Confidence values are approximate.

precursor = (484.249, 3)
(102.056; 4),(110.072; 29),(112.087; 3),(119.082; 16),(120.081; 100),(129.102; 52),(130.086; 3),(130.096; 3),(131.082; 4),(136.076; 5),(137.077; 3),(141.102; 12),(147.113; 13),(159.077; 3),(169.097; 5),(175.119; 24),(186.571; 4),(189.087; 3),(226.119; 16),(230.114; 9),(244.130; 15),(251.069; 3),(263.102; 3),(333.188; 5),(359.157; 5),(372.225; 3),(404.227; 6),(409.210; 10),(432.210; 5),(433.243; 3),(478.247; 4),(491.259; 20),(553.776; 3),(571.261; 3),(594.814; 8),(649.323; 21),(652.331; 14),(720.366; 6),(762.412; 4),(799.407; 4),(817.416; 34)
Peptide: FDKDKPAGTSASAR (high)
Explained intensity: 69%
Bond coverage: 9 of 13
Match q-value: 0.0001
Source protein: ATPase (MXAN_3976, Q1D5B7)
Taxon: Myxococcus xanthus
Precursor neutral mass: 1449.725 Da
Ions assigned:
(102.056; 4) ?,(110.072; 29) ?,(112.087; 3) Imm-R-NH3,(119.082; 16) ?,(120.081; 100) Imm-F,(129.102; 52) ?,(130.086; 3) ?,(130.096; 3) ?,(131.082; 4) int. GT-CO,(136.076; 5) ?,(137.077; 3) ?,(141.102; 12) int. PA-CO,(147.113; 13) ?,(159.077; 3) int. GT,(169.097; 5) int. PA,(175.119; 24) y1,(186.571; 4) ?,(189.087; 3) int. TS,(226.119; 16) int. PAG,(230.114; 9) int. AGT,(244.130; 15) int. DK,(251.069; 3) ?,(263.102; 3) b2,(333.188; 5) y3,(359.157; 5) int. DKD,(372.225; 3) int. KDK,(404.227; 6) y4,(409.210; 10) y9^2+,(432.210; 5) ?,(433.243; 3) ?,(478.247; 4) precursor-H2O^3+,(491.259; 20) y5,(553.776; 3) ?,(571.261; 3) ?,(594.814; 8) y12^2+,(649.323; 21) y7,(652.331; 14) y13^2+,(720.366; 6) y8,(762.412; 4) ?,(799.407; 4) y9-H2O,(817.416; 34) y9

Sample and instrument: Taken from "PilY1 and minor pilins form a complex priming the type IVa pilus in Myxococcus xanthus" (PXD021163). Derived from Myxococcus xanthus DK 1622. Protease for the digest: trypsin. Spectra from Q Exactive.